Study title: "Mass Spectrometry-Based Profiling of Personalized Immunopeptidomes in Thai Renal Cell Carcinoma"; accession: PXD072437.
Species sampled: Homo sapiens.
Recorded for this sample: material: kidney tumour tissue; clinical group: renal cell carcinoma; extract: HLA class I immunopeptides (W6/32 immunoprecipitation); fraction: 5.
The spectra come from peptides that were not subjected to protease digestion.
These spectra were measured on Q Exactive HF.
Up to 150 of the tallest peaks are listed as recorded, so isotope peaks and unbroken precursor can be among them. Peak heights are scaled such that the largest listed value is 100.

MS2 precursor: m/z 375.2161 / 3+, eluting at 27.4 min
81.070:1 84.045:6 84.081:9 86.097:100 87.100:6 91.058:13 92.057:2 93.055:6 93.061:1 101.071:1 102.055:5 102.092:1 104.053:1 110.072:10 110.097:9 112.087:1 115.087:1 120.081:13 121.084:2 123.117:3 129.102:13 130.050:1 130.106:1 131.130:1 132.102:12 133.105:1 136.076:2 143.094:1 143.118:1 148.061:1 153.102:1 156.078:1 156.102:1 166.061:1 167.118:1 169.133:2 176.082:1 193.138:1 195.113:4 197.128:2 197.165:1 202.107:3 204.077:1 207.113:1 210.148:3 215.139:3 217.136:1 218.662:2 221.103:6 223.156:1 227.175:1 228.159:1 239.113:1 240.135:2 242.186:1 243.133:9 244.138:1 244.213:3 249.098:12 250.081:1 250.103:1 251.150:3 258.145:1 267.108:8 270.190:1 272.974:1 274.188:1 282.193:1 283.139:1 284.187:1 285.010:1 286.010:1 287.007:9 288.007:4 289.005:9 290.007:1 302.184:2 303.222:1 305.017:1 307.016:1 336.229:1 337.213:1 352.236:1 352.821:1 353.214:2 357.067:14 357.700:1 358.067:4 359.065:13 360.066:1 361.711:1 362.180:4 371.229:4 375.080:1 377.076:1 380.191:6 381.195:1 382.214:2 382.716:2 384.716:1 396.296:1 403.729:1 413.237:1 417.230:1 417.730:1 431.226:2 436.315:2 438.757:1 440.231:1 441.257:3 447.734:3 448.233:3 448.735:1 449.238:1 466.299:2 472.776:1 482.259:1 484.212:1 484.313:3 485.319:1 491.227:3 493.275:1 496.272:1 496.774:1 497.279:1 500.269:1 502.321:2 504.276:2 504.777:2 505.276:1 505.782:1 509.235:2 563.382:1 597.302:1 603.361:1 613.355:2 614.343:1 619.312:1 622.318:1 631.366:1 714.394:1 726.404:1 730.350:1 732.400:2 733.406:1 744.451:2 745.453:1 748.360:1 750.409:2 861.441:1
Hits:
  LEHLEKLEL (confident, 99%)
Elemental formula: C51H86N12O16
Precursor mass error: -1.8 ppm
Explained intensity: 50%
Bond coverage: 6 of 8
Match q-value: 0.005
Protein match: Leucine-rich repeat serine/threonine-protein kinase 2 (LRRK2, Q5S007)
Location: 1010-1018
Protein's organism: Homo sapiens
Fragment assignments:
ion	m/z
immonium E-H2O	84.045
immonium K-NH3	84.081
immonium L/I	86.097
immonium L/I iso1	87.100
immonium E	102.055
immonium H	110.072
y(1)	132.102
y(1) iso1	133.105
a(2)	215.139
int. HL-CO	223.156
int. EH-CO	239.113
int. EK-H2O	240.135
int. KL	242.186
b(2)	243.133
b(2) iso1	244.138
int. EH-H2O	249.098
int. EH-H2O iso1	250.103
int. HL	251.150
int. EK	258.145
int. EH	267.108
b(3)-H2O	362.180
int. LEK	371.229
b(3)	380.191
b(3) iso1	381.195
y(7)^2	441.257
y(4)-H2O	484.313
y(4)-H2O iso1	485.319
b(4)	493.275
b(8)^2	496.774
b(8)^2 iso1	497.279
int. EKLE	500.269
y(4)	502.321
int. EHLE	509.235
y(5)-H2O	613.355
y(5)-NH3	614.343
b(5)	622.318
y(5)	631.366
b(6)-H2O	732.400
b(6)-H2O iso1	733.406
y(6)	744.451
y(6) iso1	745.453
b(6)	750.409